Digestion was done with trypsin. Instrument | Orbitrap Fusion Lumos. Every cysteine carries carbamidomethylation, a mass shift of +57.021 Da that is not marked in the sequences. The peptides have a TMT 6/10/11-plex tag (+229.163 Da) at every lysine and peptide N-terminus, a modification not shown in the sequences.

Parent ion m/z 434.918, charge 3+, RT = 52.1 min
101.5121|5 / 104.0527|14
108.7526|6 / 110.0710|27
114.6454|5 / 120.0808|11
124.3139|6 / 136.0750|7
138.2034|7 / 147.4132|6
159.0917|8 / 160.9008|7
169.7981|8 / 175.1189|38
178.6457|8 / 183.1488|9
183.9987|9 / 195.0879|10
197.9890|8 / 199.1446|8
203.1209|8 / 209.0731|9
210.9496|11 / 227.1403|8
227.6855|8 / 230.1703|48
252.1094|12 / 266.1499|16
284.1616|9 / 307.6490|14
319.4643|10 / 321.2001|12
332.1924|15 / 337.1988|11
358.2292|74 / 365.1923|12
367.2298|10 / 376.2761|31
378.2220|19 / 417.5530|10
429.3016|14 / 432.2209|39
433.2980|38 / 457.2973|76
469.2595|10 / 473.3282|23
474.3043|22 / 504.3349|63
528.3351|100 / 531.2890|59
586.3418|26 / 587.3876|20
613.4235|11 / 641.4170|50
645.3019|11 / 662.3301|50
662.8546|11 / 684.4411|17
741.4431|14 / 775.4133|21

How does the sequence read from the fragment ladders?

The precursor's neutral mass is 1301.732 Da, given m/z 434.918 and charge 3+.

y series, C-terminal end first, starting from the mass of water plus a proton (19.018):
y1 175.1189: +156.1011 = R
y3 432.2209: +257.1020 = maybe A + W, or C(+57.02) + P, or E + Q; order not shown
y4 531.2890: +99.0681 = V
y5 662.3301: +131.0411 = M
y6 775.4133: +113.0832 = L/I
Gap between the last y ion and the whole peptide (MH+): 527.33 = a gap (residues unknown)

b ions in order from the N-terminus, measured from a proton (1.007):
b1 358.2292: +357.2219 = Q with the terminal +229.16
b2 457.2973: +99.0681 = V
b3 528.3351: +71.0378 = A
b4 641.4170: +113.0819 = L/I

Combined: QVALMV[gap 257.1020]R. These steps give only the mass of each gap. L is written for L/I.

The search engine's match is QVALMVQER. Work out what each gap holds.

QE accounts for the 257.1020 gap (calc. 257.101).
Total: 1301.733 Da calculated, 1301.732 Da from the precursor.

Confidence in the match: very strong, 99%
Fragment ions: 104.0527: immonium M, 175.1189: y1, 230.1703: whole tag, 266.1499: y4++, 358.2292: b1, 429.3016: a2, 432.2209: y3, 457.2973: b2, 528.3351: b3, 531.2890: y4, 613.4235: a4, 641.4170: b4, 645.3019: y5-NH3, 662.3301: y5, 775.4133: y6